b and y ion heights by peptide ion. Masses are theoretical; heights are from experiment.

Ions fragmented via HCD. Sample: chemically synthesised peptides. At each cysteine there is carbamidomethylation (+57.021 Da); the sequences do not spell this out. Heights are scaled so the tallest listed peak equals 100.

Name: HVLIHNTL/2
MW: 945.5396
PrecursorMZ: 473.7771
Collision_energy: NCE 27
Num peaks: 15
132.102 3 y1
233.150 12 y2
237.135 52 b2
300.684 43 b5 2+
347.193 5 y3
350.219 13 b3
357.706 100 b6 2+
408.230 67 b7 2+
463.303 32 b4
484.251 21 y4
597.336 6 y5
600.362 24 b5
710.420 27 y6
714.405 6 b6
809.488 14 y7

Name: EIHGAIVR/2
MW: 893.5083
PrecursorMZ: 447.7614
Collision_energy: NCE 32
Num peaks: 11
175.119 17 y1
274.187 3 y2
326.698 100 y6 2+
380.193 8 b3
383.240 4 y7 2+
387.271 5 y3
458.309 14 y4
508.251 2 b5
515.330 100 y5
621.336 2 b6
652.389 33 y6

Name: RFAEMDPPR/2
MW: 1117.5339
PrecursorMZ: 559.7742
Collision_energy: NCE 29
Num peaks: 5
175.119 8 y1
369.224 92 y3
504.257 1 b4
750.324 100 b6
962.440 1 y8

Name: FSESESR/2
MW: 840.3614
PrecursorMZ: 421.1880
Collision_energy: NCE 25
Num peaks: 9
175.119 7 y1
235.108 35 b2
262.151 13 y2
347.654 2 y6 2+
364.150 2 b3
391.194 7 y3
478.226 42 y4
607.268 92 y5
694.300 100 y6

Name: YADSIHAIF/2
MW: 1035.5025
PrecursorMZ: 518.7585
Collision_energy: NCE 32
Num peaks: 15
166.086 100 y1
235.108 40 b2
279.170 18 y2
344.158 29 b6 2+
350.135 11 b3
350.207 19 y3
379.677 18 b7 2+
437.167 3 b4
487.266 26 y4
550.251 2 b5
600.350 3 y5
758.347 23 b7
802.409 24 y7
871.431 10 b8
873.446 24 y8

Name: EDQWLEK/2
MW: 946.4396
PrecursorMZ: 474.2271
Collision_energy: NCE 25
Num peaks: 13
147.113 49 y1
245.077 6 b2
276.155 84 y2
352.192 9 y5 2+
373.135 6 b3
389.239 98 y3
409.706 2 y6 2+
559.215 3 b4
575.319 100 y4
672.299 2 b5
703.377 26 y5
801.341 1 b6
818.404 14 y6

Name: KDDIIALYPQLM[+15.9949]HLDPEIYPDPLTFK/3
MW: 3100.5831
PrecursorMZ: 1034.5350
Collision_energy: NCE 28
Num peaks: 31
147.113 6 y1
244.129 10 b2
294.181 13 y2
359.156 16 b3
395.229 13 y3
472.240 19 b4
585.324 19 b5
605.366 100 y5
656.361 19 b6
769.445 23 b7
777.903 6 b13 2+
817.445 19 y7
834.445 10 b14 2+
842.933 6 y14 2+
891.958 19 b15 2+
916.450 6 y15 2+
932.509 32 b8
980.509 16 y8
1029.562 3 b9
1061.548 6 b18 2+
1085.548 32 y18 2+
1093.593 6 y9
1157.620 3 b10
1167.080 13 y19 2+
1222.635 6 y10
1223.622 10 y20 2+
1249.120 6 b21 2+
1259.140 19 y21 2+
1315.682 10 y22 2+
1319.688 45 y11
1434.715 13 y12

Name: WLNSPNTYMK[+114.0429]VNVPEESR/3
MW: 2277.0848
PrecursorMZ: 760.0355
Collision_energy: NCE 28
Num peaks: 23
175.119 7 y1
262.151 9 y2
300.171 14 b2
309.148 9 y5 2+
391.194 3 y3
414.214 5 b3
501.246 5 b4
520.236 3 y4
586.307 7 y9 2+
617.289 100 y5
675.319 6 b10 2+
716.357 20 y6
830.400 35 y7
831.409 18 b13 2+
889.431 22 y14 2+
929.469 19 y8
932.947 10 y15 2+
989.968 8 y16 2+
1046.510 5 y17 2+
1107.493 5 b9
1171.607 9 y9
1302.647 10 y10
1465.710 3 y11